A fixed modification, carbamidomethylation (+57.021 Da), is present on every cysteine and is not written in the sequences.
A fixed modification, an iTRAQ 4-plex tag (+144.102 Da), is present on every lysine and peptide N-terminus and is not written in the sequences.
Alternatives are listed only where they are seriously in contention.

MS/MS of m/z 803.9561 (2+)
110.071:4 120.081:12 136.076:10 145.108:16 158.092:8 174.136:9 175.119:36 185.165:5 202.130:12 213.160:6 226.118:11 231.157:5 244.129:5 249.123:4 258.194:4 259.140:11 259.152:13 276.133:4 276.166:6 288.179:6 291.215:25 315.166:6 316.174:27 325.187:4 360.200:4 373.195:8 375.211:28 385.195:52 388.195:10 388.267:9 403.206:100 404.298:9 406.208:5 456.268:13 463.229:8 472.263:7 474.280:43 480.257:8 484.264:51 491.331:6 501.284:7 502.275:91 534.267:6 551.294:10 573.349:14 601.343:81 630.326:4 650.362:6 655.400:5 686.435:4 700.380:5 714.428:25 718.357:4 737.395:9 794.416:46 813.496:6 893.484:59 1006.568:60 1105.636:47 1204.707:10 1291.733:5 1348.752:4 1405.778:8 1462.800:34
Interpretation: GGGSVVIVGSVAGFTR
Confidence: confident
Calculated mass: 1605.8960 Da; Share of listed intensity explained: 85%; Cleavages seen: 14 of 15; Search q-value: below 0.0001; Protein's organism: Mus musculus
Explained peaks:
120.081: immonium F
145.108: whole tag
158.092: y1-NH3
174.136: a1
175.119: y1
185.165: int(VI-CO)
202.130: b1
213.160: int(VI)
226.118: int(GSV-H2O)
231.157: a2
244.129: int(GSV)
249.123: int(FT)
259.140: y2-NH3
259.152: b2
276.133: int(AGF)
276.166: y2
288.179: a3
315.166: int(GSVA)
316.174: b3
375.211: a4
385.195: b4-H2O
403.206: b4
406.208: y3-NH3
463.229: y4-NH3
474.280: a5
480.257: y4
484.264: b5-H2O
502.275: b5
534.267: y5-NH3
551.294: y5
573.349: a6
601.343: b6
650.362: y6
686.435: a7
714.428: b7
737.395: y7
794.416: y8
813.496: b8
893.484: y9
1006.568: y10
1105.636: y11
1204.707: y12
1291.733: y13
1348.752: y14
1405.778: y15

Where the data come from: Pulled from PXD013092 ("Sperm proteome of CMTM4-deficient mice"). Taxonomy: Mus musculus. Sample conditions: material: sperm; itraq mix: Cmtm4 knockout and wild type. Proteolysis was carried out with trypsin. Instrument: Q Exactive.